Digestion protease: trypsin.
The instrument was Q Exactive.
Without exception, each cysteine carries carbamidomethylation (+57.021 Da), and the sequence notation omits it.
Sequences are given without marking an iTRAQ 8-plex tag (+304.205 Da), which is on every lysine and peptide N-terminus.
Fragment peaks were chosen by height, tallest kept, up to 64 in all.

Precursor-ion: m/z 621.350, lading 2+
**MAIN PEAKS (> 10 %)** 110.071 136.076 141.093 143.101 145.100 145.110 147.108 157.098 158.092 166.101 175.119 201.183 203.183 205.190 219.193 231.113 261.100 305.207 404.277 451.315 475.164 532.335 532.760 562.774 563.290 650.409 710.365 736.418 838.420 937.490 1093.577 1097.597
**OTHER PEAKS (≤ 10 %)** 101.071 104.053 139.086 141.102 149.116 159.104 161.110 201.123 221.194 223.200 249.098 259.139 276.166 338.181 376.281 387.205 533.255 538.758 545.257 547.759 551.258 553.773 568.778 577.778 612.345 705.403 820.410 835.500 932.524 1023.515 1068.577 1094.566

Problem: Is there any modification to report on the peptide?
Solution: No, none.

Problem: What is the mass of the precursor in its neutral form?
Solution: 1240.685 Da, found by subtracting 1.00728 from the m/z and multiplying the difference by 2.

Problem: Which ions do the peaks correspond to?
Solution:
* 175.119 = y1
* 404.277 = b1
* 838.420 = y7
* 710.365 = y6
* 736.418 = b4
* 532.335 = b2
* 563.290 = y5
* 158.092 = y1-17
* 259.139 = y2-17
* 101.071 = imm(Q)
* 376.281 = a1
* 104.053 = imm(M)
* 276.166 = y2
* 820.410 = y7-18
* 612.345 = prec-18^2
* 835.500 = b5

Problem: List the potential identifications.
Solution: VQFGVMTR - 99%

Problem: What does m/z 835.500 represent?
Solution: The m/z 835.500 peak is b5, meaning the first 5 residues (VQFGV), charge 1+.

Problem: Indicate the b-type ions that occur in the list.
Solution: b1, b2, b4 and b5.